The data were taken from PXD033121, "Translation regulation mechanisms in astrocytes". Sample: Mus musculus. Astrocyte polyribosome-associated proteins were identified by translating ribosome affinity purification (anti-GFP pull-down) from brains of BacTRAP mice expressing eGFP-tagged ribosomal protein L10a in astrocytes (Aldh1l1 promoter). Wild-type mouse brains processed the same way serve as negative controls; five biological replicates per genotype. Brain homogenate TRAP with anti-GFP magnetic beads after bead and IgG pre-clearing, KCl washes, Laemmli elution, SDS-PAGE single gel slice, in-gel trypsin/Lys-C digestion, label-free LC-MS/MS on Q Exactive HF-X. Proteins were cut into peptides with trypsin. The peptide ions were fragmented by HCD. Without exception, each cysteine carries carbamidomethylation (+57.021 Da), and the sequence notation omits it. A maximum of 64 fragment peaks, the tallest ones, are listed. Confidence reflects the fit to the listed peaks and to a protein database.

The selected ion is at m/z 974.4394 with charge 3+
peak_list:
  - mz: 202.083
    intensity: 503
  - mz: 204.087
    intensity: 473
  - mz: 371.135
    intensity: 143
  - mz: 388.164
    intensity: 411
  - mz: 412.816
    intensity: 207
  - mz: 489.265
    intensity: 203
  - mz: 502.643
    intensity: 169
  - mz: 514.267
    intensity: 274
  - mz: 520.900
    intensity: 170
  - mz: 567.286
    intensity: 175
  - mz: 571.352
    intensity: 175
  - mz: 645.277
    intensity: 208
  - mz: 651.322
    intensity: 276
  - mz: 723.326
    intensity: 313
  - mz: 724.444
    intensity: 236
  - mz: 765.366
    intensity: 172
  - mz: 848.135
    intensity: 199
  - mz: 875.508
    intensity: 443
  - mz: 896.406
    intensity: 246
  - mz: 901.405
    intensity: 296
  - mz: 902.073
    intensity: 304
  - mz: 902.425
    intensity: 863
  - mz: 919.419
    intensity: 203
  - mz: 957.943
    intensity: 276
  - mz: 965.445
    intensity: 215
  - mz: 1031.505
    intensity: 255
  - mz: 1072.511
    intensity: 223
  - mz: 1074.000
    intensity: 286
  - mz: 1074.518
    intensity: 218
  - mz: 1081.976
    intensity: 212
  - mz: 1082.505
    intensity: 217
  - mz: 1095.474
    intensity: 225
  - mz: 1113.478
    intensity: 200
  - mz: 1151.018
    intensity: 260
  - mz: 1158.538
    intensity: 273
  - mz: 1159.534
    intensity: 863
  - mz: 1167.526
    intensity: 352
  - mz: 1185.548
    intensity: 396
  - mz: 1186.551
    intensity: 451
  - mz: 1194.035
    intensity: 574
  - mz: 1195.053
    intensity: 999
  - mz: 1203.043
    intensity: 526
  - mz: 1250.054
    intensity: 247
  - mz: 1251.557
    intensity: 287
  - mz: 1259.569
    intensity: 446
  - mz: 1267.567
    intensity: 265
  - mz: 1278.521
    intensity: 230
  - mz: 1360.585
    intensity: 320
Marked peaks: 514.267 is y4 | 651.322 is y5 +H | 765.366 is y6 +N | 902.425 is y7 +H | 1072.511 is y9 +GL | 957.943 is y16++ | 1167.526 is y20++ | 1203.043 is y21++ +A | 1267.567 is y22++ +E | 202.083 is b2 +SN | 388.164 is b3 +W | 1158.538 is y20-H2O++ | 1194.035 is y21-H2O++ | 371.135 is b3-NH3
Rank 1: SNWEAGNTFTCSVLH[+15.9949]EGLHNHHTEK (speculative, 25%)
Precursor neutral mass: 2920.296 Da